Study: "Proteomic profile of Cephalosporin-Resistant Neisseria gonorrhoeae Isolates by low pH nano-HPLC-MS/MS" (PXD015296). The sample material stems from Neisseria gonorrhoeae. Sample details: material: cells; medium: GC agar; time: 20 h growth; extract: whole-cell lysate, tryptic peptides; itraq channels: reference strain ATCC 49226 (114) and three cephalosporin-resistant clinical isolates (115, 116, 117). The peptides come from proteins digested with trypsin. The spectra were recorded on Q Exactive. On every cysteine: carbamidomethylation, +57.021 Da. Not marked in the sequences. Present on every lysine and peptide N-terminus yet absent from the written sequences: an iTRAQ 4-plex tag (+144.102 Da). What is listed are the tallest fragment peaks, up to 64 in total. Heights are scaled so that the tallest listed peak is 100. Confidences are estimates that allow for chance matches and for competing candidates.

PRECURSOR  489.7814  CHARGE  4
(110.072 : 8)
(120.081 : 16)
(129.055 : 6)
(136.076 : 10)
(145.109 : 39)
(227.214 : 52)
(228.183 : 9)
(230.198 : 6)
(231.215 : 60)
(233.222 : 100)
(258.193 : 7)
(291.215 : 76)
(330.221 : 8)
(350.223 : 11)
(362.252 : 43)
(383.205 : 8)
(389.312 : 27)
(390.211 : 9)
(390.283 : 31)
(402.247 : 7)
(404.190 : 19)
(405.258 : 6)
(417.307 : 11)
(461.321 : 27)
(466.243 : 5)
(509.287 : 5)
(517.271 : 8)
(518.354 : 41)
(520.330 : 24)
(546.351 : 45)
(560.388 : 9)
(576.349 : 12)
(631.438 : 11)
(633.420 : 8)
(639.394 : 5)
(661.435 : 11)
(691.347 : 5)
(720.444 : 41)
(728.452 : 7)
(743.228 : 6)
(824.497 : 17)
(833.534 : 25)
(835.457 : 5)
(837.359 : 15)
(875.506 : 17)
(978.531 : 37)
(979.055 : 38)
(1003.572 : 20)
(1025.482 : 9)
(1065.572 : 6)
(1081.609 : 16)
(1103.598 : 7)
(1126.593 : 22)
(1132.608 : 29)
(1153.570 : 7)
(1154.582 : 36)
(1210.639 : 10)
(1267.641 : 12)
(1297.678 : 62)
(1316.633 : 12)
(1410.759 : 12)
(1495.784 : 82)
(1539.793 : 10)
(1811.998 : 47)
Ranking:
- KEISEQELLDVAK and a sodium ion in place of a proton (+21.982 Da), position not fixed by the fragments	90%
Source protein: 5-methyltetrahydropteroyltriglutamate--homocysteine methyltransferase (metE, Q5F863)
Location: 28-40
Protein's organism: Neisseria gonorrhoeae
Precursor neutral mass: 1955.096 Da
Marked peaks:
| m/z | ion |
|---|---|
| 1495.784 | b10 |
| 291.215 | y1 |
| 1297.678 | y10 |
| 546.351 | b2 |
| 362.252 | y2 |
| 518.354 | a2 |
| 145.109 | whole tag |
| 1154.582 | b7 |
| 389.312 | a1 |
| 461.321 | y3 |
| 1126.593 | a7 |
| 1003.572 | b6 |
| 875.506 | b5 |
| 1081.609 | y8 |
| 1410.759 | y11 |
| 576.349 | y4 |
| 631.438 | a3 |
| 417.307 | b1 |
| 1539.793 | y12 |
| 1210.639 | y9 |
| 330.221 | b3 2+ |
| 728.452 | b4-H2O |